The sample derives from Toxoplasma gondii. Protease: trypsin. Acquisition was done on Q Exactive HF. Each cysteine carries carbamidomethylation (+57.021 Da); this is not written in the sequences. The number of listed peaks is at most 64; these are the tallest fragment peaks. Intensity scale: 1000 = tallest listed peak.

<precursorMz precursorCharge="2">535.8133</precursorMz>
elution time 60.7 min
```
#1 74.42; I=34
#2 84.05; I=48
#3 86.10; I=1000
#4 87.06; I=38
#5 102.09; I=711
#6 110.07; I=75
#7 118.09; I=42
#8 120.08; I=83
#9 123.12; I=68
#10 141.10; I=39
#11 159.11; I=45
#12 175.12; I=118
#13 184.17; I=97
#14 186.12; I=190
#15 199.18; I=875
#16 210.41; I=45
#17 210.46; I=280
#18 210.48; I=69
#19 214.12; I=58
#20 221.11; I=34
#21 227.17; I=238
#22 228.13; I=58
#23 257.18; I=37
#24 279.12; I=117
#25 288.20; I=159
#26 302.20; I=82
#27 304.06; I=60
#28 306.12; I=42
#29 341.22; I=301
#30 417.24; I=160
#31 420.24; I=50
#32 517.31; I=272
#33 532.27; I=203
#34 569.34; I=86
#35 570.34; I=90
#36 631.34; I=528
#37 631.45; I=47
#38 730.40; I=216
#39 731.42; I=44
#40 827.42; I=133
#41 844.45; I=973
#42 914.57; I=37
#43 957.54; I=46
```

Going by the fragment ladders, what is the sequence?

The precursor appears at m/z 535.8133 with charge 2+; its neutral mass is 1069.612 Da.

In the y series, reading runs from the C-terminus and begins at water plus a proton (19.018):
y1 175.12: +156.10 = R
y2 288.20: +113.08 = L/I
y3 417.24: +129.04 = E
y4 532.27: +115.03 = D
y5 631.34: +99.07 = V
y6 730.40: +99.06 = V
y7 844.45: +114.05 = N
y8 957.54: +113.09 = L/I
Taking the last y ion from MH+ leaves 113.08 = L/I

In the b series, reading runs from the N-terminus and begins at a proton (1.007):
b2 227.17: +226.16 = maybe L/I + L/I
b3 341.22: +114.05 = N

The peptide in the match is LINVVDELR, at 1069.613 Da by calculation. The steps do not tell L from I, so the letters chosen there are not shown by the ladders.

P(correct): 0.99
Matched peaks:
- 84.05: immonium E-H2O
- 86.10: immonium L/I
- 87.06: immonium N
- 175.12: y1
- 186.12: internal NV-CO
- 199.18: a2
- 214.12: internal NV
- 227.17: b2
- 228.13: internal IN
- 288.20: y2
- 341.22: b3
- 417.24: y3
- 532.27: y4
- 631.34: y5
- 730.40: y6
- 827.42: y7-NH3
- 844.45: y7
- 957.54: y8